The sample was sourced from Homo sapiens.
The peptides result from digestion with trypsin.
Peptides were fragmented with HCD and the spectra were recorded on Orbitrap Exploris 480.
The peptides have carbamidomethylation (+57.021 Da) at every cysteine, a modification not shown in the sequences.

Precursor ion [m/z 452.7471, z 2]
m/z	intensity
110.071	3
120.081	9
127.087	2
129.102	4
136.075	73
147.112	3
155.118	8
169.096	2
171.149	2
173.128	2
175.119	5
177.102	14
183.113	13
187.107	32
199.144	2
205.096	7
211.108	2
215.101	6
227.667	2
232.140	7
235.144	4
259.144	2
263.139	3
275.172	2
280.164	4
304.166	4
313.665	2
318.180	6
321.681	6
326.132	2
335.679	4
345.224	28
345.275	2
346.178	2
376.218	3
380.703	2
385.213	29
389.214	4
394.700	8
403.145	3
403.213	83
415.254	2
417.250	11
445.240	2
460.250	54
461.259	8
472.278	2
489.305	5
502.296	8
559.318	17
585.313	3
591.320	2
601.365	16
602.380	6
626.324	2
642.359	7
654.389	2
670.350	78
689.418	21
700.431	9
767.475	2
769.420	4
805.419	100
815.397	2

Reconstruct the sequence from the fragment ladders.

For precursor m/z 452.7471 and charge 2+: neutral mass 903.480 Da.

Beginning at water plus a proton (19.018), read the y ions from the C-terminus:
y1 175.119: +156.101 = R
y2 232.140: +57.021 = G
y3 345.224: +113.084 = L/I
y4 460.250: +115.026 = D
y5 559.318: +99.068 = V
y6 642.359: +83.041 = T(-18.01)
y7 805.419: +163.060 = Y
The whole peptide (MH+) lies 99.07 above the last y ion, matching V

The b series goes from the N-terminus, and its starting value is a proton (1.007):
b2 263.139: +262.132 = perhaps V + Y (order unknown)
b3 346.178: +83.039 = T(-18.01)
b4 445.240: +99.062 = V

The peptide in the match is VYT[Dehydrated]VDLGR, at 903.481 Da by calculation. Caveat: nothing in these steps tells L from I.

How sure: very likely
Explained peaks: 136.075 (imm Y), 155.118 (internal-T[Dehydrated]V-CO), 175.119 (y1), 183.113 (internal-T[Dehydrated]V), 187.107 (internal-VD-CO), 215.101 (internal-VD), 232.140 (y2), 235.144 (a2), 263.139 (b2), 280.164 (y5(2+)), 318.180 (a3), 321.681 (y6(2+)), 345.224 (y3), 346.178 (b3), 394.700 (y7-NH3(2+)), 403.213 (y7(2+)), 417.250 (a4), 445.240 (b4), 460.250 (y4), 559.318 (y5), 642.359 (y6), 805.419 (y7)